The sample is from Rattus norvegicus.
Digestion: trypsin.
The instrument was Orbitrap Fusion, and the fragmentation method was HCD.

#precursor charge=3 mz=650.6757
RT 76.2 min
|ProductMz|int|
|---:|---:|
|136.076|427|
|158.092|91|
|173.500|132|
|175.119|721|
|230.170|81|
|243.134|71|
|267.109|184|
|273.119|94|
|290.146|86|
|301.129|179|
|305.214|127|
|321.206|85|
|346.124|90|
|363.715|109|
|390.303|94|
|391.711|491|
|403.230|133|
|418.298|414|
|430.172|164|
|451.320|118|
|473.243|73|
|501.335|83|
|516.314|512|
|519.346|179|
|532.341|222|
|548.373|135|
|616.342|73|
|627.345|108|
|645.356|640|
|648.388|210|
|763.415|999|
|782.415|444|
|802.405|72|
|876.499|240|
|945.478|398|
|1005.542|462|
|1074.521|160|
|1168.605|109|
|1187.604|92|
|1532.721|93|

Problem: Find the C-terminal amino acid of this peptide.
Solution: The residue is arginine (R).

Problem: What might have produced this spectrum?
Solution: (+304.21)-LTEDLEYHELLDR
Estimated confidence: secure

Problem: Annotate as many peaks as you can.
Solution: y1 at 175.119, y2 at 290.146, y3 at 403.230, y4 at 516.314, y5 at 645.356, y6 at 782.415, y6^2 at 391.711, y7 at 945.478, y7^2 at 473.243, y8 at 1074.521, y9 at 1187.604, y12 at 1532.721, b1 at 418.298, b2 at 519.346, b3 at 648.388, b4 at 763.415, b5 at 876.499, b6 at 1005.542, b7 at 1168.605, y1-17 at 158.092, y2-17 at 273.119, y5-18 at 627.345, b2-18 at 501.335, a1 at 390.303, int. LE at 243.134, int. HE at 267.109, int. YH at 301.129, int. TED at 346.124, int. EYH at 430.172, imm. Y at 136.076, whole tag at 305.214

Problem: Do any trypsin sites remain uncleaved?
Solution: Zero.

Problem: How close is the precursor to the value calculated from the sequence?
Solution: The m/z calculates to 650.6762, so the error is -0.7 ppm.

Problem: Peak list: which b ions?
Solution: b1, b2, b3, b4, b5, b6 and b7.